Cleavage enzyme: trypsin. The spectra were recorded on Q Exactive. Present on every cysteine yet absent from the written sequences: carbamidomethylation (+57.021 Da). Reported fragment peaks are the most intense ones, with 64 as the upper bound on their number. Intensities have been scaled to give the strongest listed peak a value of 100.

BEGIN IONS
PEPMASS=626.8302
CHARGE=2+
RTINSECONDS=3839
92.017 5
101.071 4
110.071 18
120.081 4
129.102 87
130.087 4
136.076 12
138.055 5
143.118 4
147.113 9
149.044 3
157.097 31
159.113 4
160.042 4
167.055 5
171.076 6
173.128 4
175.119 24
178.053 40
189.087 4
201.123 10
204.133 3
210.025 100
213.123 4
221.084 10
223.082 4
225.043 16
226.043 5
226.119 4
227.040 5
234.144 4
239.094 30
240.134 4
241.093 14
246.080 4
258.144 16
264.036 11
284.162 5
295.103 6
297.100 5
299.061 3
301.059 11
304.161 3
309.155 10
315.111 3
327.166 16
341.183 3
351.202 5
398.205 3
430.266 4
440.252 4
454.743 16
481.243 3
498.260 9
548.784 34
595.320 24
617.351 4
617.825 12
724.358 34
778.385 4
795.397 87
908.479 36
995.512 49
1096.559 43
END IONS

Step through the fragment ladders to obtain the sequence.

The neutral mass is 1251.646 Da for the 2+ precursor at m/z 626.8302.

y fragments, read from the C-terminus, starting with one water and one proton (19.018):
y1 175.119: +156.101 = R
y2 304.161: +129.042 = E
y4 595.320: +291.159 = a gap that could be K + Y
y5 724.358: +129.038 = E
y6 795.397: +71.039 = A
y7 908.479: +113.082 = L/I
y8 995.512: +87.033 = S
y9 1096.559: +101.047 = T
How far from the last y ion to MH+? 156.09 = a gap that could be R, or G + V

Series: b; read from: N-terminus; start: a proton (1.007):
b? 157.097: +156.090 = a gap that could be R, or G + V
b? 258.144: +101.047 = T

Reading, N- to C-terminus: (156.090 Da)TSLAE(291.159 Da)ER (unresolved stretches are given as masses). Each L may be isoleucine.

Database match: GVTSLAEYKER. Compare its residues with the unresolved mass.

GV accounts for the 156.090 gap (calc. 156.090).
YK accounts for the 291.159 gap (calc. 291.158).
Its calculated mass is 1251.646 Da, and the precursor gives 1251.646.

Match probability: 0.99
Explained peaks:
| m/z | ion |
|---|---|
| 129.102 | a2 |
| 136.076 | imm(Y) |
| 157.097 | b2 |
| 171.076 | int. TS-H2O |
| 173.128 | int. VT-CO |
| 175.119 | y1 |
| 189.087 | int. TS |
| 201.123 | int. VT |
| 240.134 | b3-H2O |
| 258.144 | b3 |
| 304.161 | y2 |
| 327.166 | b4-H2O |
| 398.205 | y6++ |
| 440.252 | b5-H2O |
| 454.743 | y7++ |
| 498.260 | y8++ |
| 548.784 | y9++ |
| 595.320 | y4 |
| 617.825 | precursor-H2O++ |
| 724.358 | y5 |
| 795.397 | y6 |
| 908.479 | y7 |
| 995.512 | y8 |
| 1096.559 | y9 |